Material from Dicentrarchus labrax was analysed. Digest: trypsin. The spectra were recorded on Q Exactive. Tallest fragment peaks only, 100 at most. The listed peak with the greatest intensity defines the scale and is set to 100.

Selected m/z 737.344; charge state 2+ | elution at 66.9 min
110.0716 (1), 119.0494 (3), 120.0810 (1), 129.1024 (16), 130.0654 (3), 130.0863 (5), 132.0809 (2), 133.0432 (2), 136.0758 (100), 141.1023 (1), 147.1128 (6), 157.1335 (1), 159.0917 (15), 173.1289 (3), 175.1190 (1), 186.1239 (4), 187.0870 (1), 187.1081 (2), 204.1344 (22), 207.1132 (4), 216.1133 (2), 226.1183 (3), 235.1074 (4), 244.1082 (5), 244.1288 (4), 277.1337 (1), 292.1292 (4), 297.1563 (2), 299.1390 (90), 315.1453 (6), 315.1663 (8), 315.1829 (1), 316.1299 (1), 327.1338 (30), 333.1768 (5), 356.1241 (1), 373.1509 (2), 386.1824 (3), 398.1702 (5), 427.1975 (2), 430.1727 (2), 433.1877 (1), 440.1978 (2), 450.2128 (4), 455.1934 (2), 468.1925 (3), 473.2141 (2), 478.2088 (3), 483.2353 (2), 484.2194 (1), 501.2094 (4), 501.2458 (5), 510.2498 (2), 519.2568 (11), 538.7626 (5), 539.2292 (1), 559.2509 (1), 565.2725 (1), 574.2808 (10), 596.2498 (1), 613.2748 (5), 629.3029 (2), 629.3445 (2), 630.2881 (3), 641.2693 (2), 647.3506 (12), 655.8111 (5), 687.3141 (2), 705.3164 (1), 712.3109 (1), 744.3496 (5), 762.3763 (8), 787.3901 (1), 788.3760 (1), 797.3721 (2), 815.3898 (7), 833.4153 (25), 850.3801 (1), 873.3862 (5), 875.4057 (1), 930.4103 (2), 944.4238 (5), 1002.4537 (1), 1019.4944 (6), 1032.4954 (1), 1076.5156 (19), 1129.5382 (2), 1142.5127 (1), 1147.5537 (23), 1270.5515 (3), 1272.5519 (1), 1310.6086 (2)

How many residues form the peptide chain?
The peptide is 12 residues long.

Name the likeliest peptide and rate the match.
YYAGWADKWEGK
Match confidence: near certain

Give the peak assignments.
- 129.1024: y1-H2O
- 130.0863: y1-NH3
- 136.0758: imm Y
- 147.1128: y1
- 159.0917: imm W
- 186.1239: y2-H2O
- 187.1081: y2-NH3
- 204.1344: y2
- 207.1132: int. YA-CO
- 216.1133: int. GW-CO
- 235.1074: int. YA
- 244.1082: int. GW
- 244.1288: int. DK
- 292.1292: int. YAG
- 299.1390: a2
- 315.1453: int. AGW
- 315.1663: y3-H2O
- 315.1829: int. KW
- 316.1299: int. WE
- 327.1338: b2
- 333.1768: y3
- 373.1509: int. WAD
- 386.1824: int. AGWA
- 398.1702: b3
- 427.1975: a4
- 430.1727: int. GWAD
- 455.1934: b4
- 478.2088: int. YAGW
- 501.2458: y4-H2O
- 510.2498: y8++
- 519.2568: y4
- 538.7626: y9++
- 559.2509: int. DKWE
- 565.2725: y10-H2O++
- 574.2808: y10++
- 613.2748: a5
- 629.3445: y5-H2O
- 641.2693: b5
- 647.3506: y5
- 655.8111: y11++
- 712.3109: b6
- 762.3763: y6
- 833.4153: y7
- 1019.4944: y8
- 1076.5156: y9
- 1129.5382: y10-H2O
- 1147.5537: y10
- 1270.5515: b10
- 1310.6086: y11

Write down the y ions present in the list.
y1, y2, y3, y4, y5, y6, y7, y8, y9, y10 and y11.

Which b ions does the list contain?
b2, b3, b4, b5, b6 and b10.

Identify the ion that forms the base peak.
The signal at m/z 136.0758 is annotated imm Y: the immonium ion of tyrosine.